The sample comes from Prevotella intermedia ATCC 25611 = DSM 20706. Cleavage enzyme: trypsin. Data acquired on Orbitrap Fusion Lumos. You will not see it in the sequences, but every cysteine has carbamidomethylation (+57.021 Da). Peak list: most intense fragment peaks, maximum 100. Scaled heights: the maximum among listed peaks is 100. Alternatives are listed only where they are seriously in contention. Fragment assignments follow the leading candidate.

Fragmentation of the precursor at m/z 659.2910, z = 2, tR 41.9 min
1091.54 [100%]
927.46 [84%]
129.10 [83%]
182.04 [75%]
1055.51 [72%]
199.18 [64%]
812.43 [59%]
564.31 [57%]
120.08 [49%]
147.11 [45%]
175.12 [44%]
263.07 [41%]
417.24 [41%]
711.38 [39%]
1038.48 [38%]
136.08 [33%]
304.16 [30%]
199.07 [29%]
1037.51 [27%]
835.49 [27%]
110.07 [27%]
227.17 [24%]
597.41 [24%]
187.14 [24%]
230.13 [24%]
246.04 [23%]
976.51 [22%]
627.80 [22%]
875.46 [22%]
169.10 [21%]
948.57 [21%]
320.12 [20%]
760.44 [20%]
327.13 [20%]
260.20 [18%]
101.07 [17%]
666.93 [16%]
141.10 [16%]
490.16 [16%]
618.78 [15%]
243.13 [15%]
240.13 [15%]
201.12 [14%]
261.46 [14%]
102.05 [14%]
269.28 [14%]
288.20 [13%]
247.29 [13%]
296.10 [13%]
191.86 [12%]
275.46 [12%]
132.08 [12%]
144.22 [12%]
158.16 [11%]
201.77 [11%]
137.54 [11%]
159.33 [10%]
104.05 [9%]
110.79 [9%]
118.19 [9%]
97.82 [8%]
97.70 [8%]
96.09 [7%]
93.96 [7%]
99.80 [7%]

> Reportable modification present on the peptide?
Yes, the peptide is modified: oxidation on M2.

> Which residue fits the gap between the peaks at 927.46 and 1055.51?
They sit 128.05 apart, and that matches glutamine (Q) (residue mass 128.06).

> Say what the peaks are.
101.07 = Q immonium; 102.05 = E immonium; 104.05 = M immonium; 120.08 = F immonium; 175.12 = y1; 199.07 = b2-CH4SO; 263.07 = b2; 304.16 = y2; 327.13 = b3-CH4SO; 417.24 = y3; 564.31 = y4; 711.38 = y5; 812.43 = y6; 927.46 = y7; 1037.51 = y8-H2O; 1038.48 = y8-NH3; 1055.51 = y8

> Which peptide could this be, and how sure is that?
DM(+15.99)QDTFFIER
Conf.: 99%
Close rivals: -

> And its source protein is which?
Phenylalanine--tRNA ligase alpha subunit (pheS, A0A2M8TQ01), residues 149 to 158.

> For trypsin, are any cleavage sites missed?
There are none.

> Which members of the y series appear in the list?
y1, y2, y3, y4, y5, y6, y7 and y8.

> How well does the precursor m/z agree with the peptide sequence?
The calculated value is m/z 659.2926, and the resulting error is -2.5 ppm.